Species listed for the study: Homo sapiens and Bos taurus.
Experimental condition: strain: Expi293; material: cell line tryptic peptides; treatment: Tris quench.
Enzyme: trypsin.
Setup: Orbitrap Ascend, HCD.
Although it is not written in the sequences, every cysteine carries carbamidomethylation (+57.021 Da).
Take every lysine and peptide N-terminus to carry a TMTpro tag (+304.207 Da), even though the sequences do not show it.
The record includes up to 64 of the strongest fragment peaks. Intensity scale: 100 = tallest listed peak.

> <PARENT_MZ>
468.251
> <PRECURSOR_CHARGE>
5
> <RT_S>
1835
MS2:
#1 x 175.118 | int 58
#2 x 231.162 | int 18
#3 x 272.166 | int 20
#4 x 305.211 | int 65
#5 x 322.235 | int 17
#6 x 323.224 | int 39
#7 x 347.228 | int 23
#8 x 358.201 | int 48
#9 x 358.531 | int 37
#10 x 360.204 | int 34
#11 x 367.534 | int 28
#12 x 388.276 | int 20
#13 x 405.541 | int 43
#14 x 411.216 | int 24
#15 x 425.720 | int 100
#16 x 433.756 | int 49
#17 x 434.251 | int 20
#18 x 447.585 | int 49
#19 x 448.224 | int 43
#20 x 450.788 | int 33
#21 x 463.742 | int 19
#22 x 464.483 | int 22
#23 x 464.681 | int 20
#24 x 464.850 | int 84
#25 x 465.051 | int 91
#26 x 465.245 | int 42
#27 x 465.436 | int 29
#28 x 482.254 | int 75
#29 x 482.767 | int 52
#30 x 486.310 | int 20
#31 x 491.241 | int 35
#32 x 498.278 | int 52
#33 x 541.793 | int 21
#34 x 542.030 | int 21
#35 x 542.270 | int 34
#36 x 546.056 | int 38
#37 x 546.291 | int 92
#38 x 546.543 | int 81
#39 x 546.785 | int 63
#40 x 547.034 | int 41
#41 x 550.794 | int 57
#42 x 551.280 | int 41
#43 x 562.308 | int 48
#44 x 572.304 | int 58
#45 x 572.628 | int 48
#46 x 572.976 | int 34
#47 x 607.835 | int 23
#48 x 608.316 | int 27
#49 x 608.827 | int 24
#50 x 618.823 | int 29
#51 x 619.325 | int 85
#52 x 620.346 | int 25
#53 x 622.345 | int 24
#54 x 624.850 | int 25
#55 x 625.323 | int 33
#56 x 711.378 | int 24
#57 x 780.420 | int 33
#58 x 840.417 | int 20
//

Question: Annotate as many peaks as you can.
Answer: 175.118: y1, 433.756: y4^2, 498.278: y5^2, 562.308: y6^2, 619.325: y7^2, 231.162: b1^2, 425.720: b4^2, 482.254: b5^2, 550.794: b6^2, 367.534: b6^3, 405.541: b7^3, 448.224: b8^3, 491.241: b9^3, 541.793: b6-H2O^2, 542.270: b6-NH3^2, 464.850: precursor-NH3^5, 305.211: cleaved tag, 465.051: precursor-NH3^5 13C

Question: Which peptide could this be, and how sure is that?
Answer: RMEELHNQEMQKR (0.90)